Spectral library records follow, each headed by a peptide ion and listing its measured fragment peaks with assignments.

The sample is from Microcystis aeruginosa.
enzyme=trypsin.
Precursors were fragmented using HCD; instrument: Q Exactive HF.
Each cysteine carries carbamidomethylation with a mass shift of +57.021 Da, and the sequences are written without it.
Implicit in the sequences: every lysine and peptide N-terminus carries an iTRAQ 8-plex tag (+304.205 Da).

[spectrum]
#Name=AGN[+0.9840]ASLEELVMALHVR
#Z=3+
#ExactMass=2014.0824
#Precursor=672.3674
m/z	height	ion
102.055	81	immonium E
104.053	33	immonium M
110.072	58	immonium H
136.076	87
141.093	26
143.100	22
145.100	34
145.110	15
147.109	27
163.097	15
173.128	15	SL-CO internal
175.119	84	y1
183.149	51
201.123	20	SL internal
201.183	55
203.183	22
211.144	25
213.087	24
215.139	20	LE-CO internal
219.194	38
221.194	18
243.134	25	LE internal
259.093	43	EE internal
274.186	15	y2
274.688	15
305.208	36
326.171	67
344.679	15
376.246	56	b1
385.191	46
402.213	17
404.279	16
411.245	27	y3
419.244	47
420.237	26
433.269	32	b2
434.230	15
434.726	55
451.318	49
483.766	17
484.260	54
519.285	24
519.779	100
524.332	28	y4
548.291	85	b3
548.368	17
595.367	55	y5
619.333	44	b4
647.347	18
688.354	45	b5-H2O
706.363	65	b5
718.388	26
726.408	100	y6
808.449	15	y7-NH3
819.450	39	b6
825.476	66	y7
826.933	15
827.461	15
934.469	16
938.562	24	y8
948.489	37	b7
1038.548	17
1067.606	21	y9
1077.530	49	b8
Match confidence: 0.99